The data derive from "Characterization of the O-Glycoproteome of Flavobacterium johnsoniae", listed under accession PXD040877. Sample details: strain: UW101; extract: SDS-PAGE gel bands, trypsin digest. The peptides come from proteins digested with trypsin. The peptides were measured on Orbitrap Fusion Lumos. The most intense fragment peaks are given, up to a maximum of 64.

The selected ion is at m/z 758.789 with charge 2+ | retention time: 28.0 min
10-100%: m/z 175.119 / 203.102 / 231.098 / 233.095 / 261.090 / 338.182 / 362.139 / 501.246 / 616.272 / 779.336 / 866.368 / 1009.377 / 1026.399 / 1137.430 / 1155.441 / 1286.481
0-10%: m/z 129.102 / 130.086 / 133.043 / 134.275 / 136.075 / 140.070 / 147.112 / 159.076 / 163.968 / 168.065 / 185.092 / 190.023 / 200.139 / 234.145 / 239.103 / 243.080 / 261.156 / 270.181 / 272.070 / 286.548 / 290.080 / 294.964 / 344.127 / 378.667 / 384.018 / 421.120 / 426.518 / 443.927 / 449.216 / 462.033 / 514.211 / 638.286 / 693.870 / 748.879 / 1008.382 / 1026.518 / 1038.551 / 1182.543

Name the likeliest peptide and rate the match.
TEMEC[+57.0215]SYDYYR, very high, 99%

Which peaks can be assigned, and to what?
Imm-C(cam)	133.04
Imm-Y	136.08
y1	175.12
a2	203.10
b2	231.10
int EM-CO	233.10
int EM-H2O	243.08
int EM	261.09
int EC[+57.0215]-H2O	272.07
int EC[+57.0215]	290.08
y2	338.18
b3-H2O	344.13
b3	362.14
int MEC[+57.0215]	421.12
y3	501.25
y4	616.27
y5	779.34
y6	866.37
y7-H2O	1008.38
y7-NH3	1009.38
y7	1026.40
y8-H2O	1137.43
y8	1155.44
y9	1286.48

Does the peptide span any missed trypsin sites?
The peptide contains none.